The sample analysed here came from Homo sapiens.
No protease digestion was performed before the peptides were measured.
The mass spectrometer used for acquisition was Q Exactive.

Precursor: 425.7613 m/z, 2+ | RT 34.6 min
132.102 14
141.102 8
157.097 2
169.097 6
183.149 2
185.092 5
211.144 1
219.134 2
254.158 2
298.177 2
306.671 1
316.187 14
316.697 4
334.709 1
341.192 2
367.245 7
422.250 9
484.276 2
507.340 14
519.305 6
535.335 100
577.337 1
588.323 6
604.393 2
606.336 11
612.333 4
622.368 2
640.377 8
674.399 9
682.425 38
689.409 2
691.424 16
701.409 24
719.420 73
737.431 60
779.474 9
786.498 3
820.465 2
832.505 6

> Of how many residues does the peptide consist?
The peptide is 8 residues long.

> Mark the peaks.
132.102 y1; 219.134 y2; 316.187 y3; 484.276 y5; 640.377 y6; 737.431 y7; 211.144 b2; 367.245 b3; 535.335 b5; 316.697 b6 2+; 719.420 b7; 298.177 y3-H2O; 622.368 y6-H2O; 701.409 b7-H2O; 183.149 a2; 507.340 a5; 691.424 a7; 141.102 internal PA-CO; 157.097 internal PS-CO; 169.097 internal PA; 185.092 internal PS; 422.250 internal PRPA; 519.305 internal PRPAP; 606.336 internal PRPAPS

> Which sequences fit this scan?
{"LPRPAPSL": 0.99}

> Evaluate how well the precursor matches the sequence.
We calculate m/z 425.7609, so the error is +1.0 ppm.